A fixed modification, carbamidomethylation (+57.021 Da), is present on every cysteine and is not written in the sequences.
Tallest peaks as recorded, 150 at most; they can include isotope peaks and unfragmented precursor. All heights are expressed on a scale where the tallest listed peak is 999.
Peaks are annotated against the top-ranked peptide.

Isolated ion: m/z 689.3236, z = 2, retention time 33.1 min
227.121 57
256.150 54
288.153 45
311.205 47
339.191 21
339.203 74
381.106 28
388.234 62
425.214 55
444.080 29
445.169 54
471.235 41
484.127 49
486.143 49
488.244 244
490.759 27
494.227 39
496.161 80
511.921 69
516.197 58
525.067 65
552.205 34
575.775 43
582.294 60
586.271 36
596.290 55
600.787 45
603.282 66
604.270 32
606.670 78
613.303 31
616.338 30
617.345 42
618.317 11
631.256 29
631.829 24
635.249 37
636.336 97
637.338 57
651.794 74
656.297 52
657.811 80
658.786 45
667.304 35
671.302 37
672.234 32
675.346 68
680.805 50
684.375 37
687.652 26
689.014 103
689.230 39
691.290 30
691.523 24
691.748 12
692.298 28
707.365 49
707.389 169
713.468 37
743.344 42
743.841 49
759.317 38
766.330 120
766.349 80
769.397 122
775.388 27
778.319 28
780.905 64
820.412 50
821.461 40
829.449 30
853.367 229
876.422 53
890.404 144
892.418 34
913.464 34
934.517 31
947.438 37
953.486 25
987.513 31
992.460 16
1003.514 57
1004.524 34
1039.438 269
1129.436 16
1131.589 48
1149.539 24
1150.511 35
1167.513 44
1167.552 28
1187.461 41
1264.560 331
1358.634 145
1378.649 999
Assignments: 488.244 is y4 | 603.282 is y5 | 766.330 is y6 | 853.367 is y7 | 1039.438 is y8 | 1167.513 is y9 | 1264.560 is y10 | 339.203 is b3 | 775.388 is b6 | 890.404 is b7 | 311.205 is a3 | 680.805 is p-NH3²⁺ | 552.205 is internal-WSYD
Suggested sequence: LPQWSYDPSER, probability 99%
Monoisotopic mass: 1376.6361 Da
Error: -2.5 ppm
Intensity explained: 26%
Bonds covered: 7 of 10
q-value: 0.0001
Protein's organism: Caulobacter vibrioides
Neutral mass: 1376.633 Da
Order not shown by the fragments: P8-R11

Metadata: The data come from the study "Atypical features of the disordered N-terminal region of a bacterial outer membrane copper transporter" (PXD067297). The sample material stems from Caulobacter vibrioides NA1000. Sample details: strain: NA1000; medium: PYE. Digest: trypsin. Mass spectrometer used: timsTOF Pro.